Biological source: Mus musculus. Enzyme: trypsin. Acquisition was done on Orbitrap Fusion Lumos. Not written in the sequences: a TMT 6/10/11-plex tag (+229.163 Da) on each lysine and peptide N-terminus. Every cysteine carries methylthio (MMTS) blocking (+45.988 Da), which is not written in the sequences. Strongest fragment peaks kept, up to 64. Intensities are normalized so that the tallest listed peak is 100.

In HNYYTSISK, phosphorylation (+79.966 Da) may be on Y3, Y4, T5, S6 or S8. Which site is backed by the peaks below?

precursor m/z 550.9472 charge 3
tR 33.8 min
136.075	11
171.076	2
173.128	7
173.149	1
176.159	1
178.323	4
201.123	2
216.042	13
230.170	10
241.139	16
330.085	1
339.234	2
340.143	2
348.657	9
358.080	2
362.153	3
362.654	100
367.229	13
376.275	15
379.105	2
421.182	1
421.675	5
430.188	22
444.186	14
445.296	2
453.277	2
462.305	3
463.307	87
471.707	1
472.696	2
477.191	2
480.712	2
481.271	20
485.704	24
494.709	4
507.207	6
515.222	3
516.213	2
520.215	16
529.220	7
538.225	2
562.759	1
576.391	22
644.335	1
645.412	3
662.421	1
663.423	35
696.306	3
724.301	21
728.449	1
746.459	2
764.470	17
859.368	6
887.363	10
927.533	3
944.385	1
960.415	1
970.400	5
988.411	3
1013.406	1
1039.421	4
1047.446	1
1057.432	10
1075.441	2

The ion evidence from b3^2+ at 362.654, b3 at 724.301 and y6 at 927.533 matches a modified Y3 and not a modification on Y4. The ion evidence from b3^2+ at 362.654, b3 at 724.301 and y5 at 764.470 matches a modified Y3 and not a modification on T5. Putting the modification on Y3 matches b3^2+ at 362.654, y4 at 663.423 and b3 at 724.301; putting it on S6 does not. Position of the modification: Y3. Written out: HNY[Phospho]YTSISK.

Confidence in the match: 99%
Matched peaks: imm Y = 136.075, int SI-CO = 173.128, int SI = 201.123, imm Y(ph) = 216.042, cleaved tag = 230.170, b2^2+ = 241.139, int NY[Phospho]-CO = 330.085, a1 = 339.234, int NY[Phospho] = 358.080, b3^2+ = 362.654, b1 = 367.229, y1 = 376.275, b4^2+ = 444.186, y2-H2O = 445.296, a2 = 453.277, y2 = 463.307, b2 = 481.271, b5-H2O^2+ = 485.704, b5^2+ = 494.709, b6-H2O^2+ = 529.220, b6^2+ = 538.225, y3 = 576.391, y4-H2O = 645.412, y4 = 663.423, a3 = 696.306, b3 = 724.301, y5-H2O = 746.459, y5 = 764.470, a4 = 859.368, b4 = 887.363, y6 = 927.533, a5 = 960.415, b5-H2O = 970.400, b5 = 988.411, a6 = 1047.446, b6-H2O = 1057.432, b6 = 1075.441